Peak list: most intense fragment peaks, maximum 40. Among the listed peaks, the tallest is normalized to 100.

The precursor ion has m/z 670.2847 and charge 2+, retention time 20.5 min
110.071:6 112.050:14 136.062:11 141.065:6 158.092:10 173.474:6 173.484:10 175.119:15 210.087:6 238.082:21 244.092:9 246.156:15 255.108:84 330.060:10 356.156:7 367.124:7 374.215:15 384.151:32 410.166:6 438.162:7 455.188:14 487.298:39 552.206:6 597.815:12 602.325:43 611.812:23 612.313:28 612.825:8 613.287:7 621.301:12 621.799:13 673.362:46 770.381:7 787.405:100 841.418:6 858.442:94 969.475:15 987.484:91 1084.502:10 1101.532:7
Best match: S[Phospho]ANEANADLQAR, probability 99%
Monoisotopic mass: 1338.5565 Da
Organism: Alicyclobacillus acidoterrestris
Measured neutral mass: 1338.555 Da
Order not fixed by the main ion series: S1-A2
Ion assignments: 141.065 = b2-H3PO4, 158.092 = y1-NH3, 175.119 = y1, 244.092 = int NE, 246.156 = y2, 255.108 = b3-H3PO4, 374.215 = y3, 384.151 = b4-H3PO4, 455.188 = b5-H3PO4, 487.298 = y4, 602.325 = y5, 621.301 = p-H3PO4++, 621.799 = p-H3PO4++ isotope, 673.362 = y6, 770.381 = y7-NH3, 787.405 = y7, 841.418 = y8-NH3, 858.442 = y8, 969.475 = y9-H2O, 987.484 = y9, 1084.502 = y10-NH3, 1101.532 = y10

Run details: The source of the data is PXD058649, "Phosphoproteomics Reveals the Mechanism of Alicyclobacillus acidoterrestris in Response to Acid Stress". Biological source: Alicyclobacillus acidoterrestris. Cells ground in liquid nitrogen, lysed in urea buffer, TCA precipitated, trypsin digested, reduced and alkylated; phosphopeptides enriched; LC-MS/MS on Q Exactive HF. Sample details: material: cells; medium: AAM medium. The digest was prepared with trypsin. These are HCD spectra acquired on Q Exactive HF.